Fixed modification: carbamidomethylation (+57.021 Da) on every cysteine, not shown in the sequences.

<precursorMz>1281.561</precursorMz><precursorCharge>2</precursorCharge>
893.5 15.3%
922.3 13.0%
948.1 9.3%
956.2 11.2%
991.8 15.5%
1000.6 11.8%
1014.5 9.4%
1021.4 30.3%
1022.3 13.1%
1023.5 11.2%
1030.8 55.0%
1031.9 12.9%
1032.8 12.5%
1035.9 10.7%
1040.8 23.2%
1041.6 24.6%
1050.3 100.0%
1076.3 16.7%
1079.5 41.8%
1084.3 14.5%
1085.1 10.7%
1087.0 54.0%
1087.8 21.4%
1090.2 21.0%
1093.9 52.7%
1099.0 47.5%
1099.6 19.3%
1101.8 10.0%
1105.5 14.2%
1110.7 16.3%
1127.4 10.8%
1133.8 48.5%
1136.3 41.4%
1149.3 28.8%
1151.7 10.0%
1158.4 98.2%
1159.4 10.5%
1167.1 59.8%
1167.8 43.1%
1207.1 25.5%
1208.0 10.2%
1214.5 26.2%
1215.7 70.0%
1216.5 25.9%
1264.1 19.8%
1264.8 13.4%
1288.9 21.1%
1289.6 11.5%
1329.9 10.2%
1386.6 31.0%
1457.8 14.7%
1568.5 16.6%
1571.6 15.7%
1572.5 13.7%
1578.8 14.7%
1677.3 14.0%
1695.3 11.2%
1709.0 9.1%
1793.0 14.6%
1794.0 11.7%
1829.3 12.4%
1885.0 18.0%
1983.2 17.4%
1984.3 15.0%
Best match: YQLPDETEEAGPLKS(ph)EDDVSFL - highly likely; alternatively YQLPDETEEAGPLKSEDDVS(ph)FL - less likely
PTMs: phosphorylation on S15 | Bonds covered: 6 of 21 | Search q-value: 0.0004 | Neutral mass: 2561.107 Da
Explained peaks, assuming the first: 893.5 (y8-H3PO4); 1000.6 (b18-H3PO4²⁺); 1021.4 (y9-H3PO4); 1022.3 (y9-H3PO4 isotope); 1030.8 (y18²⁺ or y19-H3PO4²⁺); 1050.3 (b19-H3PO4²⁺); 1079.5 (y19²⁺); 1087.0 (y20-H3PO4²⁺); 1093.9 (b20-H3PO4²⁺); 1099.0 (b19²⁺); 1105.5 (b9); 1136.3 (y20²⁺); 1158.4 (b10-H2O); 1167.1 (b21-H3PO4²⁺); 1214.5 (y10-H2O); 1386.6 (y12); 1457.8 (y13); 1571.6 (b14); 1572.5 (b14 isotope); 1885.0 (b17-H3PO4)

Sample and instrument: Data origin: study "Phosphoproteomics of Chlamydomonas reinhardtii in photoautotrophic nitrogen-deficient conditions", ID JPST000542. The sample: organism: Chlamydomonas reinhardtii; material: cells; genotype: wild type; medium: photoautotrophic, nitrogen-deficient, air with 5% CO2. Protease: trypsin. Which instrument? LTQ Orbitrap. MS2 resolution: low (0.5 m/z tolerance).